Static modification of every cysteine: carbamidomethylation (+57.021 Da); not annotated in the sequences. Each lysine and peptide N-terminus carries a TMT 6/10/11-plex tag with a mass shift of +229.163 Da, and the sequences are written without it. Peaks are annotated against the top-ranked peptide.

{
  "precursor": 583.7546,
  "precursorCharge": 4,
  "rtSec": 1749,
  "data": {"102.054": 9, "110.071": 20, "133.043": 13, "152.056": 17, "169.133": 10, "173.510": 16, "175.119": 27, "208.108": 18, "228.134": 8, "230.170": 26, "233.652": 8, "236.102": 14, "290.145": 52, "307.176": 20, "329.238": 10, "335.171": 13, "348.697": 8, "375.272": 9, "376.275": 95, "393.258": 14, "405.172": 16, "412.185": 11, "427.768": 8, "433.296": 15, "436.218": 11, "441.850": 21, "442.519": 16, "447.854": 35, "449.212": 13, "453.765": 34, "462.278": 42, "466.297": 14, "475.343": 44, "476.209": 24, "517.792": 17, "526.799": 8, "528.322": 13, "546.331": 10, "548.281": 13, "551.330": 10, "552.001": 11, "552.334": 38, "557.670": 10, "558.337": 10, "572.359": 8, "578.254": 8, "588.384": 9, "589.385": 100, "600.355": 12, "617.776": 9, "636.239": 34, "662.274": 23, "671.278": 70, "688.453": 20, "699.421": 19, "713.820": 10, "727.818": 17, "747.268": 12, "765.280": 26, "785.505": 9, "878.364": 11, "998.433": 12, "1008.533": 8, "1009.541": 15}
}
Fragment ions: Imm-E at 102.054, Imm-H at 110.071, Imm-C(cam) at 133.043, y1 at 175.119, tag ion at 230.170, b2 2+ at 233.652, y2 at 290.145, b1 at 329.238, b4 2+ at 348.697, y3 at 405.172, b9 3+ at 447.854, b2 at 466.297, y4 at 476.209, y5 at 636.239, b9-H2O 2+ at 662.274, b9 2+ at 671.278, b10 2+ at 727.818, y6-H2O at 747.268, y6 at 765.280, y7 at 878.364, b6-H2O at 998.433
Proposed peptide: VHTECCH(+15.99)GDLLECADDR - moderate
Observed mass: 2330.989 Da

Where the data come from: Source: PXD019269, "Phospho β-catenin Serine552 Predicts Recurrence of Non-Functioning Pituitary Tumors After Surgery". The biological source of the sample is Homo sapiens. Sample details: material: pituitary tumour tissue; clinical group: non-functioning pituitary tumour; extract: TiO2 phosphopeptide enrichment; tmt channels: non-invasive/non-recurrent (126), invasive (127, 129), recurrent (130); fraction: bRPLC fraction 4. The digest was prepared with trypsin. The instrument was LTQ Orbitrap, and the fragmentation method was HCD.